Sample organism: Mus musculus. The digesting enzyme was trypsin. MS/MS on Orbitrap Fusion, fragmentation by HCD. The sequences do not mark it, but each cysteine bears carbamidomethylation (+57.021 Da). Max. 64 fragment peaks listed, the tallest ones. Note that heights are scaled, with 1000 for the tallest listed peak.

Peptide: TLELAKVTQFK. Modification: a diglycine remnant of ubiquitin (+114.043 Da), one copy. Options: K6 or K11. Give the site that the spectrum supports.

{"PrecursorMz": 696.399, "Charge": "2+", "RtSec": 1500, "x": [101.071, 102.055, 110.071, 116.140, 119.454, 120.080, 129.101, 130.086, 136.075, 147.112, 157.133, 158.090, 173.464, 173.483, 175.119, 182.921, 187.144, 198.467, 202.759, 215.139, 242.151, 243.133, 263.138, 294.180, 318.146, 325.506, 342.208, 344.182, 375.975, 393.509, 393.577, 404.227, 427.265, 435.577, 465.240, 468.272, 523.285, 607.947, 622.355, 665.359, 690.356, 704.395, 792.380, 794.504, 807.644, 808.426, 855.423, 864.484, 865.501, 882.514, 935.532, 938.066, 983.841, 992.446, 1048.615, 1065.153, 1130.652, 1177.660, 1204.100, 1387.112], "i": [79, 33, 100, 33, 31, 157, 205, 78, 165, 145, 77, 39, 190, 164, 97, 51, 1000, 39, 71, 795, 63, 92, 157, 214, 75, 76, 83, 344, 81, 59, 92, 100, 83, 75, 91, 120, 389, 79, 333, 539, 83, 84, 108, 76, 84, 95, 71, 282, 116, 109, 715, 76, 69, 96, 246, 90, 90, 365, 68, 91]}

The assignment to K6 agrees with y2 at 294.180, y4 at 523.285 and y5 at 622.355, while the assignment to K11 does not. The modification lies on K6, hence TLELAK[+114.0429]VTQFK.

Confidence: 99%
Fragment ions:
101.071 → immonium Q
102.055 → immonium E
120.080 → immonium F
129.101 → y1-H2O
130.086 → y1-NH3
147.112 → y1
187.144 → a2
215.139 → b2
243.133 → internal LE
294.180 → y2
344.182 → b3
404.227 → y3-H2O
427.265 → internal LAK[+114.0429]
468.272 → y7^2+
523.285 → y4
622.355 → y5
864.484 → y6
935.532 → y7
1048.615 → y8
1177.660 → y9